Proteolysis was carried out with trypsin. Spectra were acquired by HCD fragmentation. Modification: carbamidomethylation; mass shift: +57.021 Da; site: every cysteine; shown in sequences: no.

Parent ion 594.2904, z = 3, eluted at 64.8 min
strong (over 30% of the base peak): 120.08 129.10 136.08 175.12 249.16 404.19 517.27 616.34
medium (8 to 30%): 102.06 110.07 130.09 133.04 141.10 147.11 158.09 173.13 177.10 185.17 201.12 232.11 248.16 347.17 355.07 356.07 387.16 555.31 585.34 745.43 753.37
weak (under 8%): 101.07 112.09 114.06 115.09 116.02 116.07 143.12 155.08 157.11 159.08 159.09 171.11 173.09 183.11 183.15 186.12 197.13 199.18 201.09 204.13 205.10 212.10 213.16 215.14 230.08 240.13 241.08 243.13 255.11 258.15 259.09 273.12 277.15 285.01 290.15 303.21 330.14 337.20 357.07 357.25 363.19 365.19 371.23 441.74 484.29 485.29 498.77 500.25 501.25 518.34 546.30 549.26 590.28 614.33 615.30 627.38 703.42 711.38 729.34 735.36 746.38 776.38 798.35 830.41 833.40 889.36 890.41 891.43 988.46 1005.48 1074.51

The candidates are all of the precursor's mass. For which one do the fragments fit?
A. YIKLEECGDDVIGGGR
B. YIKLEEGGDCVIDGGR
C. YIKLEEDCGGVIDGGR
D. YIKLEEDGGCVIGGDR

Which one? D, YIKLEEDGGCVIGGDR.

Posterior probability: 99%
What each peak is:
* 102.06 = imm(E)
* 112.09 = imm(R-NH3)
* 133.04 = imm(C(cam))
* 136.08 = imm(Y)
* 143.12 = int(IG-CO)
* 157.11 = y1-H2O
* 158.09 = y1-NH3
* 171.11 = int(IG)
* 175.12 = y1
* 185.17 = int(VI-CO)
* 213.16 = int(VI)
* 215.14 = int(LE-CO)
* 230.08 = int(DGG)
* 241.08 = int(EE-H2O)
* 243.13 = int(LE)
* 249.16 = a2
* 259.09 = int(EE)
* 273.12 = y2-NH3
* 277.15 = b2
* 290.15 = y2
* 330.14 = y3-NH3
* 347.17 = y3
* 387.16 = y4-NH3
* 404.19 = y4
* 500.25 = y5-NH3
* 517.27 = y5
* 518.34 = b4
* 616.34 = y6
* 776.38 = y7
* 833.40 = y8
* 890.41 = y9
* 891.43 = b7
* 988.46 = b9-NH3
* 1005.48 = b9